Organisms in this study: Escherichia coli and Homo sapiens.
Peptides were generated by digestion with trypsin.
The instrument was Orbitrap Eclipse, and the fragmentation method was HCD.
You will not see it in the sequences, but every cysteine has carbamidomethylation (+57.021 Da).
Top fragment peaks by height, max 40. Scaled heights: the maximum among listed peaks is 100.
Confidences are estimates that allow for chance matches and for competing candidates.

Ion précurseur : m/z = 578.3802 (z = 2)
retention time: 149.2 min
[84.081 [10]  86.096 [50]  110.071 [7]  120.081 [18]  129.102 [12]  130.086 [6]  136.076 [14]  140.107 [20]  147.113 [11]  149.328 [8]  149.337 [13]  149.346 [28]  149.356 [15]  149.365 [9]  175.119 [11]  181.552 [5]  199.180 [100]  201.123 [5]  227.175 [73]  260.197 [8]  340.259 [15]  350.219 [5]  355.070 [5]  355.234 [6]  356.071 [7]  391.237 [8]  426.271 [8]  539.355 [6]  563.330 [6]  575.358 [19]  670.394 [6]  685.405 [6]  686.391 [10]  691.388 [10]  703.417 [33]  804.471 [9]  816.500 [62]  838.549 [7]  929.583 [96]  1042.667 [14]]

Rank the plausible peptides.
* LLLLQK[Propionyl]MLK, fairly confident

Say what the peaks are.
- 84.081: K-NH3 immonium
- 86.096: L/I immonium
- 129.102: y1-H2O
- 130.086: y1-NH3
- 147.113: y1
- 199.180: a2
- 227.175: b2
- 260.197: y2
- 340.259: b3
- 355.234: int LLQ
- 391.237: y3
- 426.271: int LQK[Propionyl]
- 539.355: int LLQK[Propionyl]
- 575.358: y4
- 686.391: y5-NH3
- 703.417: y5
- 816.500: y6
- 929.583: y7
- 1042.667: y8

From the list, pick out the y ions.
y1, y2, y3, y4, y5, y6, y7 and y8.

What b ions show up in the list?
b2 and b3.